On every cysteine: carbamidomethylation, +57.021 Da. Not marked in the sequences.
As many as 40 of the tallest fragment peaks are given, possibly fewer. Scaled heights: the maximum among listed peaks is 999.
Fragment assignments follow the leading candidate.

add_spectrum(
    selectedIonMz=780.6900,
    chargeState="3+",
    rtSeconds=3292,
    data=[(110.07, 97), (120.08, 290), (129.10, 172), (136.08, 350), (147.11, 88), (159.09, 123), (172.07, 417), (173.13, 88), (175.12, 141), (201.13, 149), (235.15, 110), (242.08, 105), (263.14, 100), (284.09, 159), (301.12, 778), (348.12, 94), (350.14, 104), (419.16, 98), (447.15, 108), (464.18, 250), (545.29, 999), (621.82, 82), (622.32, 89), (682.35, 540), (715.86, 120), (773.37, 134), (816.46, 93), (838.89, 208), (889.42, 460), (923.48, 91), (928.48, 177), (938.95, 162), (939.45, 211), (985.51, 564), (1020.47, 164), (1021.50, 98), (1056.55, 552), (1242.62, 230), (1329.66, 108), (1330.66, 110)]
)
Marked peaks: 175.12 = y1 +R; 545.29 = y4 +PWS; 682.35 = y5 +H; 928.48 = y7 +FV; 985.51 = y8 +G; 1056.55 = y9 +A; 1242.62 = y10 +W; 621.82 = y10²⁺; 1329.66 = y11 +S; 715.86 = y12²⁺ +T; 773.37 = y13²⁺ +D; 838.89 = y14²⁺ +M; 889.42 = y15²⁺ +T; 938.95 = y16²⁺ +V; 172.07 = b2 +NG; 301.12 = b3 +E; 464.18 = b4 +Y; 284.09 = b3-NH3; 447.15 = b4-NH3; 173.13 = internal VT-CO; 201.13 = internal VT; 235.15 = internal YV-CO; 263.14 = internal YV; 348.12 = internal TMD; 350.14 = internal GEY; 110.07 = imm(H); 120.08 = imm(F); 136.08 = imm(Y); 159.09 = imm(W); 622.32 = y10²⁺ 13C; 939.45 = y16²⁺ 13C; 1330.66 = y11 13C
Call: NGEYVTMDTSWAGFVHPWSR (confidence 0.99)
Modified residues: none
Elemental formula: C106H146N28O31S
Monoisotopic mass: 2339.0430 Da
Error: +2.2 ppm
Share of listed intensity explained: 90%
Protein match: Period circadian protein homolog 1 (PER1, O15534)
Location: 431-450
Measured neutral mass: 2339.048 Da
Residues whose order the peaks leave open: N1-G2, F14-V15, P17-S19

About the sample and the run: The sample originates from Homo sapiens. The peptides come from proteins digested with trypsin. Ions fragmented via HCD.